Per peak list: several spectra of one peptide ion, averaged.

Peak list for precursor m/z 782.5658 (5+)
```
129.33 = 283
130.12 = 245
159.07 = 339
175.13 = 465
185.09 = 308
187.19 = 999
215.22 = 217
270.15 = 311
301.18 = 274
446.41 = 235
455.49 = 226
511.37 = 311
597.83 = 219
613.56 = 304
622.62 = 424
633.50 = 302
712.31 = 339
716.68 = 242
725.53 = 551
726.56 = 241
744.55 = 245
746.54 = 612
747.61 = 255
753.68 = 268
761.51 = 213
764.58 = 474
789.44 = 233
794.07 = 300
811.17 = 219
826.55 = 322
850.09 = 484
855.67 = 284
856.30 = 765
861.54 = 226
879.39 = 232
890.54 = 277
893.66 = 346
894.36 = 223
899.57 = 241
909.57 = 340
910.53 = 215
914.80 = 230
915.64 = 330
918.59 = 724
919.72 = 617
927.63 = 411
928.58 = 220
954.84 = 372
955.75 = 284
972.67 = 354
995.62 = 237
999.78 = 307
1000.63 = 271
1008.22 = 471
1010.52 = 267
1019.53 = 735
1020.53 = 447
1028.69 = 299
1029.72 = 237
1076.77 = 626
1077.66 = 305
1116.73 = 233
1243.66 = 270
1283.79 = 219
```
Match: [+42.0106]-TIAKGPDTTTW[+15.9949]IWN[+0.9840]LHADAHDFDSHTGDLEEISR
Conf.: 0.75
Not ruled out: TIAK[+42.0106]GPDTTTW[+15.9949]IWN[+0.9840]LHADAHDFDSHTGDLEEISR (prob. 0.15); TIAK[+42.0106]GPDTTTWIW[+15.9949]N[+0.9840]LHADAHDFDSHTGDLEEISR (prob. 0.05)
Identified fragments (best match): b_2^2 = 129.33, immonium W = 159.07, y_1 = 175.13, y_11^2 = 622.62, y_5 = 633.50, b_7 = 725.53, b_7+i = 726.56, y_6 = 746.54, y_6+i = 747.61, y_13^2 = 753.68, y_14^2 = 811.17, b_8 = 826.55, y_22^3 = 856.30, y_7 = 861.54, a_9 = 899.57, b_9-H2O = 909.57, y_8 = 918.59, b_9 = 927.63, b_9+i = 928.58, y_17^2 = 972.67, y_18^2 = 1008.22, y_9 = 1019.53, y_9+i = 1020.53, b_10 = 1028.69, b_10+i = 1029.72, y_19^2 or b_19^2 = 1076.77, y_11 = 1243.66, y_22^2 = 1283.79

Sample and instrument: Source species: Zea mays. These are HCD spectra. Fragment tolerance: 0.5 m/z.